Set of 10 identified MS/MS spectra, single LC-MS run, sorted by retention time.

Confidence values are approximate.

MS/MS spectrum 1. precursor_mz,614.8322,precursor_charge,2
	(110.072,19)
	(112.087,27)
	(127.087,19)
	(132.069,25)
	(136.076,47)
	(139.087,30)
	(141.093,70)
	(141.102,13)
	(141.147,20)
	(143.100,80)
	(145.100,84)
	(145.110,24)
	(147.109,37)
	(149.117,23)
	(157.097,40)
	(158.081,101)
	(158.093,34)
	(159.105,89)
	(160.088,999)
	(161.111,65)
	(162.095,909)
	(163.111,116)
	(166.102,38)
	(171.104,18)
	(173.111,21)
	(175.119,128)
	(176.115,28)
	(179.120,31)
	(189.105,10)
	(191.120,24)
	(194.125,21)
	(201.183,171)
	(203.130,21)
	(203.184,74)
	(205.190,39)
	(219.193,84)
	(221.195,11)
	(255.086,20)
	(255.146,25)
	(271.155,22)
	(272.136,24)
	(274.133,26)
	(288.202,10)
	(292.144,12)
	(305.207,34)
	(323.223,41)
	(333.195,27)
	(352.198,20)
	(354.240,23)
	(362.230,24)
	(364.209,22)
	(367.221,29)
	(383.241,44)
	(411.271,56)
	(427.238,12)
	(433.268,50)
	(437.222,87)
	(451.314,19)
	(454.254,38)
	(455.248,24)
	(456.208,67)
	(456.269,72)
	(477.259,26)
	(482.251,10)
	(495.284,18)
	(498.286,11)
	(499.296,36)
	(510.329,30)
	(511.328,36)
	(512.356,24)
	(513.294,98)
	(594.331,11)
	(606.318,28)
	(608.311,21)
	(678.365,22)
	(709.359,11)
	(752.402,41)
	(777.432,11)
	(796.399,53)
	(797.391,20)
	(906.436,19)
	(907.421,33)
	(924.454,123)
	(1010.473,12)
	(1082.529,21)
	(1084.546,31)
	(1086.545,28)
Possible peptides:
  [iTRAQ8plex]-QSTGVYNR: highly likely
Modifications: an iTRAQ 8-plex tag on the N-terminus
Mass error: -1.3 ppm
Protein's organism: Homo sapiens
Residues the ladder does not order: Y6-N7
Identified fragments: 112.087 = immonium R-NH3; 136.076 = immonium Y; 158.093 = y1-NH3; 175.119 = y1; 272.136 = y2-NH3; 433.268 = b1; 606.318 = parent-NH3 2+; 608.311 = y5; 678.365 = b4; 709.359 = y6; 777.432 = b5; 796.399 = y7

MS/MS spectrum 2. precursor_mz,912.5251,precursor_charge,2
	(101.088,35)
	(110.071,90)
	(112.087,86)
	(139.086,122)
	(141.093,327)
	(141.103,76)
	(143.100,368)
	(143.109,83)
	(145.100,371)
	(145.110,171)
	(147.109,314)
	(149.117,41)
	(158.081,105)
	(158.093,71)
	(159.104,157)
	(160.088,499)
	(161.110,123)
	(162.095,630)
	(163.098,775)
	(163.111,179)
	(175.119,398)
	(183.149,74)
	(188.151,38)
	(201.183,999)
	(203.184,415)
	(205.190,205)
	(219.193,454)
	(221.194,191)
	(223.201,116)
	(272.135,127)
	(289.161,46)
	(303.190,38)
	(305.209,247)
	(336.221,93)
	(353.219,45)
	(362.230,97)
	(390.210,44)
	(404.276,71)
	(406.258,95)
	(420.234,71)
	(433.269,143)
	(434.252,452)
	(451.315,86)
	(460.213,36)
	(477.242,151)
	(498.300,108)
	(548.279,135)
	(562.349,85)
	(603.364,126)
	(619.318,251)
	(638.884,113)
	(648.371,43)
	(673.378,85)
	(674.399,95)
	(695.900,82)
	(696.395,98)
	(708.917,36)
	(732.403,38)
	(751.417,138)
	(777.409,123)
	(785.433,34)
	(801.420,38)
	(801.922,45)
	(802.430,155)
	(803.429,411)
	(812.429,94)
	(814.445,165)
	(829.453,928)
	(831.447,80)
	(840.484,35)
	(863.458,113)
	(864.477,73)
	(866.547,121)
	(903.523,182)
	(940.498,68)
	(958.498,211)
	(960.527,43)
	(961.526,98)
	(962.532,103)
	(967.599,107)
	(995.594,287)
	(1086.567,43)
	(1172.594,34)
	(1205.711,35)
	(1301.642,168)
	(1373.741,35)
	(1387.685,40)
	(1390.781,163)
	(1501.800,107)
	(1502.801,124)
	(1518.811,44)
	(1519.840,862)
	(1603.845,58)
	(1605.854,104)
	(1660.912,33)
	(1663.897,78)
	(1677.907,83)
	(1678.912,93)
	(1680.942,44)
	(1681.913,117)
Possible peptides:
  [iTRAQ8plex]-EK[iTRAQ8plex]EPIAASTNR: almost certain
Modifications: an iTRAQ 8-plex tag on the N-terminus and an iTRAQ 8-plex tag on K2
Mass error: -0.3 ppm
Protein's organism: Homo sapiens
Residues the ladder does not order: none
Identified fragments: 112.087 = immonium R-NH3; 158.093 = y1-NH3; 175.119 = y1; 272.135 = y2-NH3; 289.161 = y2; 353.219 = int(PIAA); 390.210 = y3; 406.258 = a1; 434.252 = b1; 460.213 = y4-NH3; 477.242 = y4; 548.279 = y5; 603.364 = b5 2+; 619.318 = y6; 638.884 = b6 2+; 674.399 = b7 2+; 695.900 = y10 2+; 696.395 = y10 2+ M+1; 708.917 = b8-H2O 2+; 732.403 = y7; 812.429 = y8-NH3; 829.453 = y8; 866.547 = b2; 903.523 = parent-H2O 2+; 940.498 = y9-H2O; 958.498 = y9; 967.599 = a3; 995.594 = b3; 1205.711 = b5; 1390.781 = y10

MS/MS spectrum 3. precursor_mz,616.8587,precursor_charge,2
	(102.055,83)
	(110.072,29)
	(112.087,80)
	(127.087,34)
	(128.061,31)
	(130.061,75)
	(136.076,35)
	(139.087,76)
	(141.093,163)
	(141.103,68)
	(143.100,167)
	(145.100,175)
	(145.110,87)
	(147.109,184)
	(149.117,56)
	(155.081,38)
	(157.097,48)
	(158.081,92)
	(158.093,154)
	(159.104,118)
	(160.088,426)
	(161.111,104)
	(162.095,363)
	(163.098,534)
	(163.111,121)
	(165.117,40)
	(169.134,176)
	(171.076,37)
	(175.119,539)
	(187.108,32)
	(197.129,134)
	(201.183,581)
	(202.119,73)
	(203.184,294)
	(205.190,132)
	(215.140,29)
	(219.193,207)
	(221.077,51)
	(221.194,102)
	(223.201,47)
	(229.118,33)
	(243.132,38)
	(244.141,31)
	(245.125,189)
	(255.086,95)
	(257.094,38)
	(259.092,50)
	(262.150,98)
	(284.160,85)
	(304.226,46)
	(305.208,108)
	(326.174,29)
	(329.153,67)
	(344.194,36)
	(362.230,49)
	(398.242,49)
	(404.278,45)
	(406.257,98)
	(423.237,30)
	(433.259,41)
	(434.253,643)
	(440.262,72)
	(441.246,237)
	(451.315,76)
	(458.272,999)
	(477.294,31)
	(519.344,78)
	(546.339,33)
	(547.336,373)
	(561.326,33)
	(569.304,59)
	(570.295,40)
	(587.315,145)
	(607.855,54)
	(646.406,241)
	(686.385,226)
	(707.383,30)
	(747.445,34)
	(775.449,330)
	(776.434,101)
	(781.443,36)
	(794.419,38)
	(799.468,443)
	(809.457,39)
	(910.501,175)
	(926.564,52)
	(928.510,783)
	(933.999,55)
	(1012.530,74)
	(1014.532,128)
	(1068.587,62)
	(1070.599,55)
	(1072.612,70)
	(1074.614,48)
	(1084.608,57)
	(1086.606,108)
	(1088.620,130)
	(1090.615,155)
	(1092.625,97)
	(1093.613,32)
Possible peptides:
  [iTRAQ8plex]-ELVEPVSR: almost certain
Modifications: an iTRAQ 8-plex tag on the N-terminus
Mass error: -4.1 ppm
Protein's organism: Homo sapiens
Residues the ladder does not order: P5-V6
Identified fragments: 102.055 = immonium E; 112.087 = immonium R-NH3; 158.093 = y1-NH3; 175.119 = y1; 244.141 = y2-H2O; 245.125 = y2-NH3; 262.150 = y2; 284.160 = int(PVS); 344.194 = y3-NH3; 406.257 = a1; 434.253 = b1; 440.262 = y4-H2O; 441.246 = y4-NH3; 458.272 = y4; 519.344 = a2; 547.336 = b2; 569.304 = y5-H2O; 570.295 = y5-NH3; 587.315 = y5; 607.855 = parent-H2O 2+; 646.406 = b3; 686.385 = y6; 775.449 = b4; 799.468 = y7

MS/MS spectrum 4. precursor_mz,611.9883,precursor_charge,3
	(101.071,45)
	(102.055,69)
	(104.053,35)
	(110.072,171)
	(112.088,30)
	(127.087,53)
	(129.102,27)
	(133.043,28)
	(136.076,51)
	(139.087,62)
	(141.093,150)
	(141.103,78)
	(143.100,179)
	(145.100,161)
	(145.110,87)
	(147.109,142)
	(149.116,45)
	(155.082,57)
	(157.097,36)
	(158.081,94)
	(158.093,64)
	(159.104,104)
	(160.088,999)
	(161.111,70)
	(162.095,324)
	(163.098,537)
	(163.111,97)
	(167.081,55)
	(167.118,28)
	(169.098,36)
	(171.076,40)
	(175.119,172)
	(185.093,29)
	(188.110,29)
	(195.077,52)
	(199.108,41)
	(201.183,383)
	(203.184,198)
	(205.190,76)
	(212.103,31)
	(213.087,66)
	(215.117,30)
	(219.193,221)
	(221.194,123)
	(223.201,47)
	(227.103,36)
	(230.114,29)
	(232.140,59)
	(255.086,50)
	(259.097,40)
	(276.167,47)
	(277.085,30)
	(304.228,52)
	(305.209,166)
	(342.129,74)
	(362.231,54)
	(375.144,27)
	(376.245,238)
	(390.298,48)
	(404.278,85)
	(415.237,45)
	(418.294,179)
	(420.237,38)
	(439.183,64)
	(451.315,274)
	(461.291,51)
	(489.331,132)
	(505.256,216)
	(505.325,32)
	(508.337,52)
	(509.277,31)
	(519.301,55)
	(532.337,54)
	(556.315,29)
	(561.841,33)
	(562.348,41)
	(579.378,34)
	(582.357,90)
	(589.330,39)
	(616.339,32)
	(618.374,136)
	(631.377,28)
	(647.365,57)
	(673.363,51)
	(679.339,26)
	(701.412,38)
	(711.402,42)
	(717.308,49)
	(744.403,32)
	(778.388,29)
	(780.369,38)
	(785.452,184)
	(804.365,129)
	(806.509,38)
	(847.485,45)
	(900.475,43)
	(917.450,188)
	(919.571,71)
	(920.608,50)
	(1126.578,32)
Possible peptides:
  [iTRAQ8plex]-ALETQM[Oxidation]EEMK[iTRAQ8plex]: highly likely
Modifications: an iTRAQ 8-plex tag on the N-terminus, oxidation on M6 and an iTRAQ 8-plex tag on K10
Mass error: -2.3 ppm
Protein's organism: Homo sapiens
Residues the ladder does not order: T4-Q5, M6-E7
Identified fragments: 101.071 = immonium Q; 102.055 = immonium E; 104.053 = immonium M; 305.209 = whole tag; 376.245 = b1; 451.315 = y1; 489.331 = b2; 582.357 = y2; 618.374 = b3; 701.412 = b4-H2O; 711.402 = y3; 847.485 = b5

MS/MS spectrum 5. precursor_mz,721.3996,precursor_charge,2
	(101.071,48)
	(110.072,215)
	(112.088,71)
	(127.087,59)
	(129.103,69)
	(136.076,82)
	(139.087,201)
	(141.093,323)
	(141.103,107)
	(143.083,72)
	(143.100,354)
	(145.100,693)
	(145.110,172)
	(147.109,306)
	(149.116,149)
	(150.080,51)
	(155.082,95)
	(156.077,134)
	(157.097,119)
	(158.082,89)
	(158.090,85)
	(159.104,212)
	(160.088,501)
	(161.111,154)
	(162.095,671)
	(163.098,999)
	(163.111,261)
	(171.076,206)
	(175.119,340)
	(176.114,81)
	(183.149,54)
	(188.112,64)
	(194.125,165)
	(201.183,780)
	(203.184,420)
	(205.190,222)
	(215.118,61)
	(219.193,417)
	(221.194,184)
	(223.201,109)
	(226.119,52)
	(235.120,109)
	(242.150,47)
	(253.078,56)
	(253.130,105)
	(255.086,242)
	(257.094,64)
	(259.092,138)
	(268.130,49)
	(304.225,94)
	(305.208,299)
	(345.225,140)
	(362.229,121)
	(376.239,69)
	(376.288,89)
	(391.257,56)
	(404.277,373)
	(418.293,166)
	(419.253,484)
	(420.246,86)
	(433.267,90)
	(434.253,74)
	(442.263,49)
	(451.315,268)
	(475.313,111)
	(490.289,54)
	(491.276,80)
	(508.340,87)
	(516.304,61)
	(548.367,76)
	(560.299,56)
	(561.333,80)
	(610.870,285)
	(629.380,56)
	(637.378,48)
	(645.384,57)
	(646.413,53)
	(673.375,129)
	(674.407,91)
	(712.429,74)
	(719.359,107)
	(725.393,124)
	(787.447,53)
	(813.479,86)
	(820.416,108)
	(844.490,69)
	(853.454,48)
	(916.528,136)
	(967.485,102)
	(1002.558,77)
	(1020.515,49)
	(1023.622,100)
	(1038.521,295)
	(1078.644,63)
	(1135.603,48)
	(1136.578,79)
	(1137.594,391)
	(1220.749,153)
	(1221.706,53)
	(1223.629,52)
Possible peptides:
  [iTRAQ8plex]-VAFTGSTEIGR: highly likely
Modifications: an iTRAQ 8-plex tag on the N-terminus
Mass error: -2.3 ppm
Protein's organism: Homo sapiens
Residues the ladder does not order: T4-E8, I9-G10
Identified fragments: 112.088 = immonium R-NH3; 158.090 = y1-NH3; 175.119 = y1; 345.225 = y3; 376.288 = a1; 404.277 = b1; 475.313 = b2; 820.416 = y8; 967.485 = y9; 1020.515 = y10-H2O; 1038.521 = y10

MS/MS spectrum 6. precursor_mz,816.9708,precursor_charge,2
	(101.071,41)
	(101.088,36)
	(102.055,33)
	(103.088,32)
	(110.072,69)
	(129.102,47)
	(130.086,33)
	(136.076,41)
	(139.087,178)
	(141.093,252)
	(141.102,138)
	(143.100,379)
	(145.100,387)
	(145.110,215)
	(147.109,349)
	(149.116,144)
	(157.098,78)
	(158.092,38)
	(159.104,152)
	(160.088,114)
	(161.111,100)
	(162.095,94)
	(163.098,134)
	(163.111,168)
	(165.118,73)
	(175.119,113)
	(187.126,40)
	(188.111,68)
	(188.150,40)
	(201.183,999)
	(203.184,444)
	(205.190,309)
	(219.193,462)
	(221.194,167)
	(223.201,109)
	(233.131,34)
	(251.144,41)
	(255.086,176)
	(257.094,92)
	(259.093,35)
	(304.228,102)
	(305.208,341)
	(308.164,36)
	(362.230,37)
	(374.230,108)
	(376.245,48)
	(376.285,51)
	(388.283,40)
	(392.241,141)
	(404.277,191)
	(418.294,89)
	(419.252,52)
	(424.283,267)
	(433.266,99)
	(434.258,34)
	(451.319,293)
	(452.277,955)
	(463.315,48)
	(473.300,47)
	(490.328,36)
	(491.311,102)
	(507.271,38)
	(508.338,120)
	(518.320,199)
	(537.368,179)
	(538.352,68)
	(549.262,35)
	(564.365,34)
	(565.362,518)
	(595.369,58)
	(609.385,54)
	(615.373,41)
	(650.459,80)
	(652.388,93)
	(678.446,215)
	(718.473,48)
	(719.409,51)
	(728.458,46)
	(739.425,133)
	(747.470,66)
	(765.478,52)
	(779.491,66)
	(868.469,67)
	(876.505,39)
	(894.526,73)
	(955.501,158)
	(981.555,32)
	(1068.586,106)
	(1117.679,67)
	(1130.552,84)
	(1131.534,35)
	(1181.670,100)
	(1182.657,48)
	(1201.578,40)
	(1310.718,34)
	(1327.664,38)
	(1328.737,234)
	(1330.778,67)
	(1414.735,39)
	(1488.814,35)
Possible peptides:
  [iTRAQ8plex]-FLLSESGSGK[iTRAQ8plex]: almost certain
Modifications: an iTRAQ 8-plex tag on the N-terminus and an iTRAQ 8-plex tag on K10
Mass error: -4.5 ppm
Protein's organism: Homo sapiens
Residues the ladder does not order: none
Identified fragments: 102.055 = immonium E; 424.283 = a1; 451.319 = y1; 452.277 = b1; 490.328 = y2-H2O; 491.311 = y2-NH3; 508.338 = y2; 537.368 = a2; 565.362 = b2; 595.369 = y3; 650.459 = a3; 652.388 = y4; 678.446 = b3; 739.425 = y5; 747.470 = b4-H2O; 765.478 = b4; 868.469 = y6; 876.505 = b5-H2O; 894.526 = b5; 955.501 = y7; 981.555 = b6; 1068.586 = y8; 1181.670 = y9

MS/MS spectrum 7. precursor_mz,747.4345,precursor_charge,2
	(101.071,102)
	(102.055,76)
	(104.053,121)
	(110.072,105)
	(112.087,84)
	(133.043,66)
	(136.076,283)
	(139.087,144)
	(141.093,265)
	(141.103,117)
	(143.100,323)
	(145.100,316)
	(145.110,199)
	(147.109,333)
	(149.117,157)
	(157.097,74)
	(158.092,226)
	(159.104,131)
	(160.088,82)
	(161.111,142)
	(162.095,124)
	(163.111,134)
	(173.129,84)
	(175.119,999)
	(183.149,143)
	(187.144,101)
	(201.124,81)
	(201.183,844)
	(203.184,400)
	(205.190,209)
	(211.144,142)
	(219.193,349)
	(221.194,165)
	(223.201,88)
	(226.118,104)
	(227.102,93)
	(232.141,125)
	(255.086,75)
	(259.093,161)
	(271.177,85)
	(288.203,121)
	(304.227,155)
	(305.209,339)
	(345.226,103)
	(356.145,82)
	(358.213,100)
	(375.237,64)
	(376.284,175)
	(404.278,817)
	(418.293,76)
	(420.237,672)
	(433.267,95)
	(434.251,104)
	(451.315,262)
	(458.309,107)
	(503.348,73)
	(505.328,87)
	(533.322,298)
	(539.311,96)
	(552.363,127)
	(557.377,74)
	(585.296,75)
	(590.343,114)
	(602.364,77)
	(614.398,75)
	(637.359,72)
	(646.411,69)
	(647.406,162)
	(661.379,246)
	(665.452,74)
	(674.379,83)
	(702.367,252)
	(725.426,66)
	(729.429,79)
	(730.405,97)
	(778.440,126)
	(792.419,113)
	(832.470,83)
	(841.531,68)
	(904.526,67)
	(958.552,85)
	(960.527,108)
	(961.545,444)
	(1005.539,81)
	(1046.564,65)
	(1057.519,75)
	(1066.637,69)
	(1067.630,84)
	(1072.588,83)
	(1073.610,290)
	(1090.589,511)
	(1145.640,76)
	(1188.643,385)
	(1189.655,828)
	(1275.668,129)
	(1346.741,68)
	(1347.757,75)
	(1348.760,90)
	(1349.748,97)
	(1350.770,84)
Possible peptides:
  [iTRAQ8plex]-VEGGTPLFTLR: almost certain
Modifications: an iTRAQ 8-plex tag on the N-terminus
Mass error: -0.8 ppm
Protein's organism: Homo sapiens
Residues the ladder does not order: G4-L7, F8-T9
Identified fragments: 102.055 = immonium E; 112.087 = immonium R-NH3; 158.092 = y1-NH3; 175.119 = y1; 271.177 = y2-NH3; 288.203 = y2; 358.213 = int(PLF); 376.284 = a1; 404.278 = b1; 505.328 = a2; 533.322 = b2; 590.343 = b3; 729.429 = y6-NH3; 730.405 = b5-H2O; 904.526 = y8; 958.552 = b7; 961.545 = y9; 1072.588 = y10-H2O; 1090.589 = y10
Likely also present: [iTRAQ8plex]-VVSGMVNC[Carbamidomethyl]NDDQGVLLGR/3 at m/z 746.38, with 232.141 = y2; 345.226 = y3; 458.309 = y4; 503.348 = b2; 557.377 = y5; 614.398 = y6; 647.406 = b4; 778.440 = b5

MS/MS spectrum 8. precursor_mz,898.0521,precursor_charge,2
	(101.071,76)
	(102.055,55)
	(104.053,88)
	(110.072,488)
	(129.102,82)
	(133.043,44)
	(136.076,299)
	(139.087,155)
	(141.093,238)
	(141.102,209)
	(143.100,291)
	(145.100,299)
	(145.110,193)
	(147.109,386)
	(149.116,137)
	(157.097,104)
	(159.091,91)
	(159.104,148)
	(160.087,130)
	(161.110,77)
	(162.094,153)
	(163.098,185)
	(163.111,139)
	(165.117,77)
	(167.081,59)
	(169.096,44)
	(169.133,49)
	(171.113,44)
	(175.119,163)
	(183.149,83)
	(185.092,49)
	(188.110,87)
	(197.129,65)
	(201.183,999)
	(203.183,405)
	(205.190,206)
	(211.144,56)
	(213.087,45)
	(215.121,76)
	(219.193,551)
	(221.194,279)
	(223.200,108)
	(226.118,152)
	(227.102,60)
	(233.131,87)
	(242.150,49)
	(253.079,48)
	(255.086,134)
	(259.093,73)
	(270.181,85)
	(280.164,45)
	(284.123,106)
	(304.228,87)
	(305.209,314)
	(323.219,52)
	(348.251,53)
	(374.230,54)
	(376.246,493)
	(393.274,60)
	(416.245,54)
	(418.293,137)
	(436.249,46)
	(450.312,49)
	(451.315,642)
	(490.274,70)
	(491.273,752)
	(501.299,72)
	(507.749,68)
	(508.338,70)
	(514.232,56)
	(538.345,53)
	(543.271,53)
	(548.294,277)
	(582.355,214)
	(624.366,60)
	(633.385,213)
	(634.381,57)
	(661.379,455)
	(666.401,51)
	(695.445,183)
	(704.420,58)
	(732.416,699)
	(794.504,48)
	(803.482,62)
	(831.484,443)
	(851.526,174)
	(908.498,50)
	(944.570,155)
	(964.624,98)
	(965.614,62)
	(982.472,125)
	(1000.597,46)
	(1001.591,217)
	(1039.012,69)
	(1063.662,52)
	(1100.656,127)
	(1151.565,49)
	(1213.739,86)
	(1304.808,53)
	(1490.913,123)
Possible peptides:
  [iTRAQ8plex]-ADGLAVIGVLMK[iTRAQ8plex]: almost certain
Modifications: an iTRAQ 8-plex tag on the N-terminus and an iTRAQ 8-plex tag on K12
Mass error: -0.1 ppm
Protein's organism: Homo sapiens
Residues the ladder does not order: none
Identified fragments: 104.053 = immonium M; 242.150 = int(GLA); 270.181 = int(VIG); 305.209 = whole tag; 348.251 = a1; 376.246 = b1; 451.315 = y1; 491.273 = b2; 548.294 = b3; 582.355 = y2; 633.385 = a4; 661.379 = b4; 695.445 = y3; 704.420 = a5; 732.416 = b5; 794.504 = y4; 831.484 = b6; 851.526 = y5; 944.570 = b7; 1001.591 = b8; 1100.656 = b9; 1213.739 = b10; 1304.808 = y10

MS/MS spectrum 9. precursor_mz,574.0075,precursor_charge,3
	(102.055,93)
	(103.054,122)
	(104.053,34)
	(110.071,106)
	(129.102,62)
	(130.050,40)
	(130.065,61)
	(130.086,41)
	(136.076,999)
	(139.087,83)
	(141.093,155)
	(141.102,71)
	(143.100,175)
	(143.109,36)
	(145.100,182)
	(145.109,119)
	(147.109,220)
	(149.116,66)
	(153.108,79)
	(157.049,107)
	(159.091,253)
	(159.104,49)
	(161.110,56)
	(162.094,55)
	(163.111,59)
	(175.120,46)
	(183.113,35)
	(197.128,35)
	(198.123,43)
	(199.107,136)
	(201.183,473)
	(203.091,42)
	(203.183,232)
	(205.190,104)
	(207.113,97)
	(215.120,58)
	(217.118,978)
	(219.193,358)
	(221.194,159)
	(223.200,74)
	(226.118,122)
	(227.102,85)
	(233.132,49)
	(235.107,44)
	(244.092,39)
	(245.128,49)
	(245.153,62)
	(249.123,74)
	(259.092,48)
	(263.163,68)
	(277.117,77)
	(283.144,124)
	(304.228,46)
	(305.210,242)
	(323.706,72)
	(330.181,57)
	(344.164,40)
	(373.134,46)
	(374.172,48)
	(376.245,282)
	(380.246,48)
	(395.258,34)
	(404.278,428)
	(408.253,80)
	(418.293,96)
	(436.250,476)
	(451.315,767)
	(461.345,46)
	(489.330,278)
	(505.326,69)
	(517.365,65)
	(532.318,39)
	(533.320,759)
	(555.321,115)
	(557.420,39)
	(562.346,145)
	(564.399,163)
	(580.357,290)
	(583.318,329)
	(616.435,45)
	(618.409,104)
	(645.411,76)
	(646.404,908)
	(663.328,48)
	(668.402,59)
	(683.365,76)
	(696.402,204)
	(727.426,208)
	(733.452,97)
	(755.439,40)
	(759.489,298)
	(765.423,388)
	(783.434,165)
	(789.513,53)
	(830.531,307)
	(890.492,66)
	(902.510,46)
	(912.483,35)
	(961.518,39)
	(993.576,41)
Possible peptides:
  [iTRAQ8plex]-VELIAYFEK[iTRAQ8plex]: almost certain
Modifications: an iTRAQ 8-plex tag on the N-terminus and an iTRAQ 8-plex tag on K9
Mass error: -3.6 ppm
Protein's organism: Homo sapiens
Residues the ladder does not order: none
Identified fragments: 102.055 = immonium E; 136.076 = immonium Y; 305.210 = whole tag; 404.278 = b1; 451.315 = y1; 505.326 = a2; 533.320 = b2; 562.346 = y2-H2O; 580.357 = y2; 618.409 = a3; 646.404 = b3; 727.426 = y3; 759.489 = b4; 830.531 = b5; 890.492 = y4; 961.518 = y5; 993.576 = b6

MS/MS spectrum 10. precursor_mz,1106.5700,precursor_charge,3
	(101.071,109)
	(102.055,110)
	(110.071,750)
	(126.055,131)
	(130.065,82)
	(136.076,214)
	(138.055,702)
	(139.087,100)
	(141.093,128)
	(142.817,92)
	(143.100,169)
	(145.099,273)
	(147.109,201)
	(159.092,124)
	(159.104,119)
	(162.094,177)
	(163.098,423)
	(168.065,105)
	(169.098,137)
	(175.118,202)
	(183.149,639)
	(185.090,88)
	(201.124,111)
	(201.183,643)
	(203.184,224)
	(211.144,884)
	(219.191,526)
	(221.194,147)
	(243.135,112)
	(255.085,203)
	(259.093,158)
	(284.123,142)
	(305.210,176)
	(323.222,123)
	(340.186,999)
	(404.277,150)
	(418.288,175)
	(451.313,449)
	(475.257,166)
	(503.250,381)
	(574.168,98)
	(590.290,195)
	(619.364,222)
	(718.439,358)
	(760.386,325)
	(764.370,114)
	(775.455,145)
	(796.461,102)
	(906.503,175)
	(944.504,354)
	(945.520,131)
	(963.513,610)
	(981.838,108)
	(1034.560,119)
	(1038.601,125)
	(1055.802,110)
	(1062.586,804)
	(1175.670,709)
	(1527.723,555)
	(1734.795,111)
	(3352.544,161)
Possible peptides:
  [iTRAQ8plex]-SNLVGMGVIPLEYLPGENADALGLTGQER: highly likely
Modifications: an iTRAQ 8-plex tag on the N-terminus
Mass error: -12.0 ppm
Protein's organism: Homo sapiens
Residues the ladder does not order: S1-L3, P10-L14, P15-D20, A21-L22, G23-L24, T25-E28
Identified fragments: 101.071 = immonium Q; 102.055 = immonium E; 136.076 = immonium Y; 175.118 = y1; 284.123 = int(PGE); 305.210 = whole tag; 340.186 = int(PLE); 503.250 = int(PLEY); 590.290 = y5; 619.364 = b3; 718.439 = b4; 760.386 = y7; 764.370 = y15 2+; 775.455 = b5; 906.503 = b6; 944.504 = y9; 945.520 = b7-H2O; 963.513 = b7; 1062.586 = b8; 1175.670 = b9; 1527.723 = y15

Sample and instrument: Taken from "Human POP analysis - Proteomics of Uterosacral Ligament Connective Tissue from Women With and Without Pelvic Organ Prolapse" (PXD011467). This sample is of Homo sapiens origin. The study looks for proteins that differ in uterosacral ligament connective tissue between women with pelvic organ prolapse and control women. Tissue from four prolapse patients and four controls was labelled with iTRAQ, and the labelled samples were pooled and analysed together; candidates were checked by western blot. Sample details: material: uterosacral ligament connective tissue. Protease: trypsin. The instrument in this experiment was Q Exactive.